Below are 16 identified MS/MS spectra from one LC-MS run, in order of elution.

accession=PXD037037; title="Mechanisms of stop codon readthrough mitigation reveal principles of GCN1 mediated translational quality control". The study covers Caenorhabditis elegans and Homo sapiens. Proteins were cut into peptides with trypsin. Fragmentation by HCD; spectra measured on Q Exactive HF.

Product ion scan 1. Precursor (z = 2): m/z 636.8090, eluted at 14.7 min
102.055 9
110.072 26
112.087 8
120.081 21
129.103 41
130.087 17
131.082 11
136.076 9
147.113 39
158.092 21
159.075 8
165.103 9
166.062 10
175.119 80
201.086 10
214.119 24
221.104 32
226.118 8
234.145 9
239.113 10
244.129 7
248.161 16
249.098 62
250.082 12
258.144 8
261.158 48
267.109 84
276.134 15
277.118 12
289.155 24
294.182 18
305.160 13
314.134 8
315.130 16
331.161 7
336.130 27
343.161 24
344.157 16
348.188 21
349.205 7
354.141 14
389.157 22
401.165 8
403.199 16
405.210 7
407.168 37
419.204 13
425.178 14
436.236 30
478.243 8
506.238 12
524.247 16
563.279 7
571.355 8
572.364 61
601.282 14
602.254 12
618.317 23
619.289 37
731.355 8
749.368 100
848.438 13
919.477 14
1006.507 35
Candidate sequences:
1. EHSAVPSESTTK, very high, 99%
Theoretical neutral mass: 1271.5994 Da
Intensity explained: 50%
Observed mass: 1271.603 Da
Fragment assignments:
147.113  y1
248.161  y2
349.205  y3
436.236  y4
749.368  y7
848.438  y8
919.477  y9
1006.507  y10
267.109  b2
354.141  b3
425.178  b4
524.247  b5
129.103  y1-H2O
130.087  y1-NH3
731.355  y7-H2O
563.279  y11-H2O++
249.098  b2-H2O
336.130  b3-H2O
407.168  b4-H2O
506.238  b5-H2O
102.055  a1
239.113  a2
131.082  int(SA-CO)
159.075  int(SA)
258.144  int(SAV)
314.134  int(PSE)
401.165  int(PSES)
110.072  imm(H)

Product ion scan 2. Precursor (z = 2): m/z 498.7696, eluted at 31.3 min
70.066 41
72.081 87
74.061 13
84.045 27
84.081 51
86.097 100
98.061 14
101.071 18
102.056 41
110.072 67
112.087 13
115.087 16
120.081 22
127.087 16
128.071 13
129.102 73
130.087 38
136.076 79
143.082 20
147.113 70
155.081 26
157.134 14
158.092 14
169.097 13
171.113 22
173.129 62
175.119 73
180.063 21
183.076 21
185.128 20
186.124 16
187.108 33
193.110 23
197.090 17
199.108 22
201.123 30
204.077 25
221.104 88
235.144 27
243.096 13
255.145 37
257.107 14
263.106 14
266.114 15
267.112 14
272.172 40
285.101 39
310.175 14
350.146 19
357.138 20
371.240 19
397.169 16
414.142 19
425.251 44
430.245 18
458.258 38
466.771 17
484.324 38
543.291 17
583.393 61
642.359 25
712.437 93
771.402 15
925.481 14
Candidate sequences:
1. M(ox)HEVIVPR, very high, 99%
Theoretical neutral mass: 995.5222 Da
Intensity explained: 48%
Observed mass: 995.525 Da
Fragment assignments:
175.119  y1
272.172  y2
371.240  y3
484.324  y4
583.393  y5
712.437  y6
425.251  y7++
285.101  b2
414.142  b3
257.107  b4++
158.092  y1-NH3
255.145  y2-NH3
221.104  b2-CH4SO
350.146  b3-CH4SO
466.771  precursor-CH4SO++
70.066  imm(P)
72.081  imm(V)
84.045  imm(E-H2O)
86.097  imm(L/I)
102.056  imm(E)
110.072  imm(H)
112.087  imm(R-NH3)

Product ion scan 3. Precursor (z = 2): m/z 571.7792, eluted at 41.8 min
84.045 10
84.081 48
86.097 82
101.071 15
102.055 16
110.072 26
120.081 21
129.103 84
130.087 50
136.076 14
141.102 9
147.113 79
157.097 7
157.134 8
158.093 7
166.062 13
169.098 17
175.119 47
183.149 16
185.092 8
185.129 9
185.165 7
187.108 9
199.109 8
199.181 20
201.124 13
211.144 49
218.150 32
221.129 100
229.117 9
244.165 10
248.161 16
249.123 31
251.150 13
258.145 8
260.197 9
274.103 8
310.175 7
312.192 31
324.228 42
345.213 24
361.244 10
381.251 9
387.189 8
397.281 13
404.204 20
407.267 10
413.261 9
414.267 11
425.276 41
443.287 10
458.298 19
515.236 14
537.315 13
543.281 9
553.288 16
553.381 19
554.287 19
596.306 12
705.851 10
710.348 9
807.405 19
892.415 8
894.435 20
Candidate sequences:
1. TFSPNSAQYK, very high, 99%
Theoretical neutral mass: 1141.5404 Da
Intensity explained: 40%
Observed mass: 1141.544 Da
Fragment assignments:
147.113  y1
310.175  y2
596.306  y5
710.348  y6
807.405  y7
404.204  y7++
894.435  y8
249.123  b2
129.103  y1-H2O
130.087  y1-NH3
221.129  a2
84.045  imm(Q-NH3)
84.081  imm(K-NH3)
101.071  imm(Q)
120.081  imm(F)
136.076  imm(Y)

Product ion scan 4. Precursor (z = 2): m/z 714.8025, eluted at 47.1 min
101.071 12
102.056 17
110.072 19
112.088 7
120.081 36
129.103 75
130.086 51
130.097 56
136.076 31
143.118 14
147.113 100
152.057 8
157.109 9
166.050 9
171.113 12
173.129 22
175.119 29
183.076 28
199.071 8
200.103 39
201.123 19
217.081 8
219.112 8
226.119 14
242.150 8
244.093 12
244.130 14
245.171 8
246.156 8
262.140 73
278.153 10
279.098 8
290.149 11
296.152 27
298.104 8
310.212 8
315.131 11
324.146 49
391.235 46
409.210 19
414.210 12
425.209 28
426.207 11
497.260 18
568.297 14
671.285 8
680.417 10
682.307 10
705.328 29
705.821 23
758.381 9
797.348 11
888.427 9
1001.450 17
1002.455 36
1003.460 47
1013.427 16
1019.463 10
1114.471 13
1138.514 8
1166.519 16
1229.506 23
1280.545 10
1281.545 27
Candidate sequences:
1. AQDTSEDQEFMK, very high, 99%
Theoretical neutral mass: 1427.5875 Da
Intensity explained: 33%
Observed mass: 1427.590 Da
Fragment assignments:
147.113  y1
278.153  y2
797.348  y6
1013.427  y8
1114.471  y9
1229.506  y10
200.103  b2
315.131  b3
129.103  y1-H2O
130.086  y1-NH3
183.076  b2-NH3
298.104  b3-NH3
101.071  imm(Q)
102.056  imm(E)
120.081  imm(F)

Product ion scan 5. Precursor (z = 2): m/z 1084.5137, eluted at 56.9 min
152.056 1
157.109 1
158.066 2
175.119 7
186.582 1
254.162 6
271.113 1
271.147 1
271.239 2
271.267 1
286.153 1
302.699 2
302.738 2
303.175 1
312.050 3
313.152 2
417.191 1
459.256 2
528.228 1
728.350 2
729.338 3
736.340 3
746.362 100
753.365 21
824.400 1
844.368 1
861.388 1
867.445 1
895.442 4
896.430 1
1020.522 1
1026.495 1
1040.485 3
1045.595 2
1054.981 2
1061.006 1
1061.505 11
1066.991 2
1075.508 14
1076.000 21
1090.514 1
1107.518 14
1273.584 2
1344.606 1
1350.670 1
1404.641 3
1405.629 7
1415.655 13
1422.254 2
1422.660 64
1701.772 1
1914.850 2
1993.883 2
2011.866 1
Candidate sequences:
1. RPAAAGNDAAPDVTDPSQMQR, very high, 99%
Theoretical neutral mass: 2167.0076 Da
Intensity explained: 89%
Observed mass: 2167.013 Da
Fragment assignments:
175.119  y1
303.175  y2
746.362  y6
861.388  y7
1061.505  y9
1273.584  y11
1344.606  y12
1415.655  y13
1914.850  y19
254.162  b2
753.365  b8
824.400  b9
895.442  b10
1107.518  b12
1422.660  b15
1993.883  b20
157.109  y1-H2O
286.153  y2-NH3
417.191  y3-NH3
728.350  y6-H2O
729.338  y6-NH3
844.368  y7-NH3
736.340  b8-NH3
1404.641  b15-H2O
1405.629  b15-NH3
867.445  a10
1075.508  precursor-H2O++
1076.000  precursor-NH3++
313.152  int(PSQ)
528.228  int(PDVTD)

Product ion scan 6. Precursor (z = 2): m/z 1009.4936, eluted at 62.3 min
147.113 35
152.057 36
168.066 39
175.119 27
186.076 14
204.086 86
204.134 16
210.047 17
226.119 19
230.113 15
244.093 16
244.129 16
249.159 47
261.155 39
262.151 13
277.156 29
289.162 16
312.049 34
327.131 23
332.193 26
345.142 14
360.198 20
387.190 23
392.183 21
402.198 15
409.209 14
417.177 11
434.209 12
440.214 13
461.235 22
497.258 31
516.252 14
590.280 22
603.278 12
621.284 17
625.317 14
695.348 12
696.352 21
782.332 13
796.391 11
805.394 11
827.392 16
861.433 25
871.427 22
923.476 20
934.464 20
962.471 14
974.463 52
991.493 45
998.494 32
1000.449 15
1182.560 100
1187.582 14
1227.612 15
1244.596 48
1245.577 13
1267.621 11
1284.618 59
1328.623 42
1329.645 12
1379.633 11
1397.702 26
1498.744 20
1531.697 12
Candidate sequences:
1. LYDQTLGTQHGTIEEANK, very high, 99%
Theoretical neutral mass: 2016.9752 Da
Intensity explained: 34%
Observed mass: 2016.973 Da
Fragment assignments:
147.113  y1
261.155  y2
332.193  y3
461.235  y4
590.280  y5
861.433  y8
998.494  y9
1227.612  y11
1284.618  y12
1397.702  y13
1498.744  y14
871.427  y16++
277.156  b2
392.183  b3
621.284  b5
244.129  y2-NH3
805.394  y15-NH3++
603.278  b5-H2O
249.159  a2
327.131  int(DQT-H2O)
345.142  int(DQT)

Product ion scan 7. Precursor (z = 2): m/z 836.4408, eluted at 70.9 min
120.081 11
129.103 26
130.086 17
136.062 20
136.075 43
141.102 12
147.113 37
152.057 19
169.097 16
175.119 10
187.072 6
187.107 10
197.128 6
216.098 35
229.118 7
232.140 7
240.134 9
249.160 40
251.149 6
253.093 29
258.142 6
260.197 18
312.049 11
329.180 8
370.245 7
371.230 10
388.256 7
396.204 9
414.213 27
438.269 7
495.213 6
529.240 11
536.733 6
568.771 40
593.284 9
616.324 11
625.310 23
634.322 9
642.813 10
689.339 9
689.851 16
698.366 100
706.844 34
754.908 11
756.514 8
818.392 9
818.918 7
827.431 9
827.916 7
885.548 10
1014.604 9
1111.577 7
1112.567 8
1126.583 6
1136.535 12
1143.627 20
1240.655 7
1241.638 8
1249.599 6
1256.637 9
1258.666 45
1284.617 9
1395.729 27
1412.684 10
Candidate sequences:
1. YIHDEEERLVQLK, very high, 99%
Theoretical neutral mass: 1670.8628 Da
Intensity explained: 64%
Observed mass: 1670.867 Da
Fragment assignments:
147.113  y1
260.197  y2
388.256  y3
756.514  y6
885.548  y7
1014.604  y8
1143.627  y9
1258.666  y10
1395.729  y11
698.366  y11++
754.908  y12++
414.213  b3
529.240  b4
536.733  b8++
593.284  b9++
1284.617  b10
642.813  b10++
1412.684  b11
706.844  b11++
129.103  y1-H2O
130.086  y1-NH3
371.230  y3-NH3
370.245  y6-NH3++
1240.655  y10-H2O
1241.638  y10-NH3
689.851  y11-NH3++
396.204  b3-H2O
249.160  a2
827.431  precursor-H2O++
827.916  precursor-NH3++
251.149  int(IH)
253.093  int(HD)
136.075  imm(Y)

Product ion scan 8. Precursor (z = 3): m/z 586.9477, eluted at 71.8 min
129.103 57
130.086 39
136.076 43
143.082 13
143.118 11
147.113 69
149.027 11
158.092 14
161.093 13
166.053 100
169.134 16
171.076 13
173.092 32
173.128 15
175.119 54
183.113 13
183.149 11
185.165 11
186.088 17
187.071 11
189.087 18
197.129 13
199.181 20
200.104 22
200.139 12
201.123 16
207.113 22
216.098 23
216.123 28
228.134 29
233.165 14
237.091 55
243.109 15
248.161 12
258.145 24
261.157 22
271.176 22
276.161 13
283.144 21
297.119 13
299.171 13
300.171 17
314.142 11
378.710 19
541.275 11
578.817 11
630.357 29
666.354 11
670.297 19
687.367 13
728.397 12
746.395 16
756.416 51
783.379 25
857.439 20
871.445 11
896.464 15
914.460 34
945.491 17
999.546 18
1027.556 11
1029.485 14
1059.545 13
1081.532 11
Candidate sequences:
1. FQEHQLLNAQANGAAM(ox), high, 90%
Theoretical neutral mass: 1757.8155 Da
Intensity explained: 18%
Observed mass: 1757.821 Da
Fragment assignments:
166.053  y1
237.091  y2
670.297  b5
783.379  b6
896.464  b7
541.275  b9++
173.092  y2-CH4SO

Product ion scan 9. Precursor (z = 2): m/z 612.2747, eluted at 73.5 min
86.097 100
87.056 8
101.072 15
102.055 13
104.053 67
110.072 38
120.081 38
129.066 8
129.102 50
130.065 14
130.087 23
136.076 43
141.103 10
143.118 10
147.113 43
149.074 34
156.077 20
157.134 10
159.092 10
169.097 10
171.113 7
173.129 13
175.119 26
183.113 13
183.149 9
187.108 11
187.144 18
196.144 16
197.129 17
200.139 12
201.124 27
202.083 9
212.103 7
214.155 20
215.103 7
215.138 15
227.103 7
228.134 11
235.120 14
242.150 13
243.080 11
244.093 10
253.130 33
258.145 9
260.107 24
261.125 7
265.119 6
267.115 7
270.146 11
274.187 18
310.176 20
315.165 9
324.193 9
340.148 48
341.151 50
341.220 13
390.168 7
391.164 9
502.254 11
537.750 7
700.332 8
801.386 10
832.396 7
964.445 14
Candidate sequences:
1. MQYTFNEYK, very high, 99%
Theoretical neutral mass: 1222.5329 Da
Intensity explained: 34%
Observed mass: 1222.535 Da
Fragment assignments:
147.113  y1
310.176  y2
700.332  y5
801.386  y6
964.445  y7
260.107  b2
129.102  y1-H2O
130.087  y1-NH3
537.750  y8-H2O++
243.080  b2-NH3
391.164  int(FNE)
87.056  imm(N)
101.072  imm(Q)
102.055  imm(E)
104.053  imm(M)
120.081  imm(F)
136.076  imm(Y)

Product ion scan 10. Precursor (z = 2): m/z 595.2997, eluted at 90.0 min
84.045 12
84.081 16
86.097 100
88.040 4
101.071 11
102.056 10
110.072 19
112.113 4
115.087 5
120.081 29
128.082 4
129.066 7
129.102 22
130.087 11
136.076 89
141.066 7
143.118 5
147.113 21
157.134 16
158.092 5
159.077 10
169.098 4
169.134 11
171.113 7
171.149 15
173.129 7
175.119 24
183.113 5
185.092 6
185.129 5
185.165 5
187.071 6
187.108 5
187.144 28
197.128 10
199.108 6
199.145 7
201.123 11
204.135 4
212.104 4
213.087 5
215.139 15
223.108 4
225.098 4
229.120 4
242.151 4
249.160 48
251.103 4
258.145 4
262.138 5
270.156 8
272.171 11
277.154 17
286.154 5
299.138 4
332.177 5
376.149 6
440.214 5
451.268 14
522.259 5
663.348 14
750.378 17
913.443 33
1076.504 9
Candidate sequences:
1. IYYSPDYLR, very high, 99%
Theoretical neutral mass: 1188.5815 Da
Intensity explained: 50%
Observed mass: 1188.585 Da
Fragment assignments:
175.119  y1
451.268  y3
663.348  y5
332.177  y5++
750.378  y6
913.443  y7
1076.504  y8
277.154  b2
440.214  b3
158.092  y1-NH3
249.160  a2
185.092  int(SP)
213.087  int(PD)
223.108  int(YS-CO)
251.103  int(YS)
376.149  int(PDY)
86.097  imm(L/I)
88.040  imm(D)
136.076  imm(Y)

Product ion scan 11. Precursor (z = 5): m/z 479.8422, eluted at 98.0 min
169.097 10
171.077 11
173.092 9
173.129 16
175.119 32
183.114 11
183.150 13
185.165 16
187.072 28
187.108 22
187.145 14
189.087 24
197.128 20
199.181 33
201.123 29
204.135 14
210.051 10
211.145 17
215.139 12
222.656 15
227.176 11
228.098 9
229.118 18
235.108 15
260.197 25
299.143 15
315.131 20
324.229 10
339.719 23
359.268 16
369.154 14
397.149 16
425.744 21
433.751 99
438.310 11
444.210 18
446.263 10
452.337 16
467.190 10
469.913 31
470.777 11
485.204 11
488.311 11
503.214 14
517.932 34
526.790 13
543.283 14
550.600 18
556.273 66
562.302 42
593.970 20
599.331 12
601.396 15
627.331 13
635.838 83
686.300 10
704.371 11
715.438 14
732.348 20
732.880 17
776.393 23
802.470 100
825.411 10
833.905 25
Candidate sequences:
1. STGEQIIDSGHFAADHIGDRLR, very high, 99%
Theoretical neutral mass: 2394.1676 Da
Intensity explained: 56%
Observed mass: 2394.175 Da
Fragment assignments:
175.119  y1
222.656  y3++
433.751  y7++
526.790  y9++
562.302  y10++
635.838  y11++
704.371  y12++
469.913  y12+++
732.880  y13++
776.393  y14++
517.932  y14+++
833.905  y15++
556.273  y15+++
593.970  y16+++
189.087  b2
503.214  b5
599.331  y5-NH3
627.331  y11-NH3++
171.077  b2-H2O
228.098  b3-H2O
485.204  b5-H2O
187.072  int(GE)
199.181  int(II-CO)
201.123  int(ID-CO)
227.176  int(II)
229.118  int(ID)
315.131  int(GEQ)
397.149  int(DSGH)

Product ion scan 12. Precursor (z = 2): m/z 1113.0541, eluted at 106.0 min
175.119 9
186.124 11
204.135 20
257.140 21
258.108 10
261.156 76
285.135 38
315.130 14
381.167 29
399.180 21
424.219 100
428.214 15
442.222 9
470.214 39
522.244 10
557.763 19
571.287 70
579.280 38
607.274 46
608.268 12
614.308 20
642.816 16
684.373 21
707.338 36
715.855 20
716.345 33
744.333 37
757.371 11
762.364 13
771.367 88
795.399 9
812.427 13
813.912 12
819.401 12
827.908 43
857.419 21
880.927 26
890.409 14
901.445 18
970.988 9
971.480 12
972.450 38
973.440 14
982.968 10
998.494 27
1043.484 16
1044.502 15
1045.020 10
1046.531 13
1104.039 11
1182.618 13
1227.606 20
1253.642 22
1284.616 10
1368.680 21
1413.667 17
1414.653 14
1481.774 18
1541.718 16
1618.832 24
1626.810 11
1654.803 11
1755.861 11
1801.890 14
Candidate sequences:
1. HFNAHHLDAALGEQLFYGGK, very high, 99%
Theoretical neutral mass: 2224.0814 Da
Intensity explained: 84%
Observed mass: 2224.094 Da
Fragment assignments:
204.135  y2
261.156  y3
424.219  y4
571.287  y5
684.373  y6
812.427  y7
998.494  y9
1182.618  y11
1253.642  y12
1368.680  y13
1481.774  y14
1618.832  y15
970.988  y18++
285.135  b2
399.180  b3
470.214  b4
607.274  b5
744.333  b6
857.419  b7
972.450  b8
1043.484  b9
557.763  b10++
1227.606  b11
614.308  b11++
1284.616  b12
642.816  b12++
1413.667  b13
707.338  b13++
1541.718  b14
771.367  b14++
1654.803  b15
827.908  b15++
1801.890  b16
901.445  b16++
982.968  b17++
186.124  y2-H2O
795.399  y7-NH3
381.167  b3-H2O
762.364  b14-H2O++
819.401  b15-NH3++
257.140  a2
442.222  a4
579.280  a5
1626.810  a15
1104.039  precursor-H2O++
258.108  int(EQ)
315.130  int(GEQ)
428.214  int(LGEQ)

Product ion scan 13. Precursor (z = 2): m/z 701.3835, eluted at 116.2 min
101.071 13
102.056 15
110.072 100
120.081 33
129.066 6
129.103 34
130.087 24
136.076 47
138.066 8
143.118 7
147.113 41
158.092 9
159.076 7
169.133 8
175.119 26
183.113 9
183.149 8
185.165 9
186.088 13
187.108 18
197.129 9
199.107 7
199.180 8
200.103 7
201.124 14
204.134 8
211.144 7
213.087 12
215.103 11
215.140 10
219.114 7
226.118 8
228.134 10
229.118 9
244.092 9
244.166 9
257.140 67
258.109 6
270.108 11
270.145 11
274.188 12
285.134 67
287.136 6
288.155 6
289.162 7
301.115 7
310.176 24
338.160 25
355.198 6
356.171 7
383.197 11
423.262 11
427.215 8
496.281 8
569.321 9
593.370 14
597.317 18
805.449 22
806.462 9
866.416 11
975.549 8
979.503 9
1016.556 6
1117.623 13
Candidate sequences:
1. HFAAGLPDGLLYK, very high, 99%
Theoretical neutral mass: 1400.7452 Da
Intensity explained: 66%
Observed mass: 1400.752 Da
Fragment assignments:
147.113  y1
310.176  y2
423.262  y3
593.370  y5
805.449  y7
975.549  y9
1117.623  y11
285.134  b2
356.171  b3
427.215  b4
597.317  b6
866.416  b9
979.503  b10
129.103  y1-H2O
130.087  y1-NH3
338.160  b3-H2O
257.140  a2
569.321  a6
101.071  int(AG-CO)
129.066  int(AG)
183.149  int(LP-CO)
200.103  int(AAG)
211.144  int(LP)
213.087  int(PD)
219.114  int(FA)
270.108  int(PDG)
110.072  imm(H)
120.081  imm(F)
136.076  imm(Y)

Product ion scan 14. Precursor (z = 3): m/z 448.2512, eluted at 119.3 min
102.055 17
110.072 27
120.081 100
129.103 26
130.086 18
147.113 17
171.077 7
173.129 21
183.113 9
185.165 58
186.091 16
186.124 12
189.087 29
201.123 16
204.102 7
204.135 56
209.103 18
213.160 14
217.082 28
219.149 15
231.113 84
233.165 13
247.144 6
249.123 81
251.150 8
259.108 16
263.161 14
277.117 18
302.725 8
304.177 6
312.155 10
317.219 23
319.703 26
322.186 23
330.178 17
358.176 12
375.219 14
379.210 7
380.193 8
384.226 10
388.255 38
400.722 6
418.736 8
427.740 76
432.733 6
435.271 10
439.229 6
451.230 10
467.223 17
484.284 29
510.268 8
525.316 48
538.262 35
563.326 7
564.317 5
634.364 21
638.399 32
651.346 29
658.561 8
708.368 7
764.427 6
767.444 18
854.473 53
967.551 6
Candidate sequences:
1. EFVLSELHAIGK, very high, 99%
Theoretical neutral mass: 1341.7293 Da
Intensity explained: 78%
Observed mass: 1341.732 Da
Fragment assignments:
147.113  y1
204.135  y2
317.219  y3
388.255  y4
525.316  y5
263.161  y5++
638.399  y6
319.703  y6++
767.444  y7
384.226  y7++
854.473  y8
427.740  y8++
967.551  y9
484.284  y9++
277.117  b2
129.103  y1-H2O
130.086  y1-NH3
186.124  y2-H2O
375.219  y7-H2O++
418.736  y8-H2O++
259.108  b2-H2O
358.176  b3-H2O
102.055  a1
249.123  a2
173.129  int(LS-CO)
183.113  int(LS-H2O)
185.165  int(VL-CO)
189.087  int(SE-CO)
201.123  int(LS)
209.103  int(HA)
213.160  int(VL)
217.082  int(SE)
219.149  int(FV-CO)
247.144  int(FV)
251.150  int(LH)
322.186  int(LHA)
379.210  int(HAIG)
380.193  int(ELH)
435.271  int(LHAI)
451.230  int(ELHA)
467.223  int(SELH)
110.072  imm(H)
120.081  imm(F)

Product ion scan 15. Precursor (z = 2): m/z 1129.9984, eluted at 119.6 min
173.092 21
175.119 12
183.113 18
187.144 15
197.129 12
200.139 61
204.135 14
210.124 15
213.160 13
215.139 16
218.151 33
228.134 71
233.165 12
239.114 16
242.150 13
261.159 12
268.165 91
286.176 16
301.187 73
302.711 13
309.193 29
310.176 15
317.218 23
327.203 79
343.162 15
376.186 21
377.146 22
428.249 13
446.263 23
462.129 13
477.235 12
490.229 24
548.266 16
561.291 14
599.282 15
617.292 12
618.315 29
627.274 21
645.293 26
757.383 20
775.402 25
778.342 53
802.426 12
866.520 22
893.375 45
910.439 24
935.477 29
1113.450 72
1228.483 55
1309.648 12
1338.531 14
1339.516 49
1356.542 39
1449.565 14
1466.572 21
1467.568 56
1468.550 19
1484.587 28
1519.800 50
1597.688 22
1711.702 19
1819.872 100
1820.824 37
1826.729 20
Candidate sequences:
1. ATLFDNLQQDGYDC(cam)GDEVAK, very high, 99%
Theoretical neutral mass: 2257.9797 Da
Intensity explained: 63%
Observed mass: 2257.982 Da
Fragment assignments:
218.151  y2
317.218  y3
446.263  y4
561.291  y5
618.315  y6
778.342  y7
893.375  y8
1113.450  y10
1228.483  y11
1356.542  y12
1484.587  y13
1597.688  y14
1826.729  y16
173.092  b2
286.176  b3
548.266  b5
775.402  b7
200.139  y2-H2O
428.249  y4-H2O
1338.531  y12-H2O
1339.516  y12-NH3
1466.572  y13-H2O
1467.568  y13-NH3
268.165  b3-H2O
645.293  b6-NH3
757.383  b7-H2O
187.144  int(TL-CO)
197.129  int(TL-H2O)
215.139  int(TL)
228.134  int(NL)
233.165  int(LF-CO)
242.150  int(LQ)
261.159  int(LF)
343.162  int(DNL)
376.186  int(LFD)
377.146  int(FDN)
462.129  int(C(cam)GDE)
477.235  int(TLFD)
490.229  int(LFDN)

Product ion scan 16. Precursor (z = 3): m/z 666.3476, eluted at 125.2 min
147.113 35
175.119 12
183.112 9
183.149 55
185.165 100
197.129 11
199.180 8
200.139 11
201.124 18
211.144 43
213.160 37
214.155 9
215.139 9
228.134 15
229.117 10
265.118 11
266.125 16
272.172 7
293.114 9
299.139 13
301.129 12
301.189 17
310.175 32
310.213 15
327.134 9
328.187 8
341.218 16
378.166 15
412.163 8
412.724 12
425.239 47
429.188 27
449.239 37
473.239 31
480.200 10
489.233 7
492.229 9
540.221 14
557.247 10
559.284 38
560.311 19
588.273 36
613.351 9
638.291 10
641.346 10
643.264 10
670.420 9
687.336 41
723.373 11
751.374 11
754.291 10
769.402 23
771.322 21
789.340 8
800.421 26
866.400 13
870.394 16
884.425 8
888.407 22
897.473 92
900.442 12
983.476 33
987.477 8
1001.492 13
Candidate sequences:
1. LVQYHQMTVPLVDYYK, very high, 99%
Theoretical neutral mass: 1996.0128 Da
Intensity explained: 72%
Observed mass: 1996.021 Da
Fragment assignments:
147.113  y1
310.175  y2
473.239  y3
588.273  y4
687.336  y5
800.421  y6
897.473  y7
449.239  y7++
213.160  b2
341.218  b3
641.346  b5
769.402  b6
900.442  b7
1001.492  b8
884.425  y14-NH3++
983.476  b8-H2O
185.165  a2
613.351  a5
183.112  int(TV-H2O)
183.149  int(PL-CO)
197.129  int(VP)
200.139  int(VQ-CO)
201.124  int(TV)
211.144  int(PL)
228.134  int(VQ)
266.125  int(HQ)
299.139  int(YY-CO)
301.129  int(YH)
310.213  int(VPL)
327.134  int(YY)
328.187  int(LVD)
378.166  int(VDY)
425.239  int(PLVD)
429.188  int(QYH)
557.247  int(QYHQ)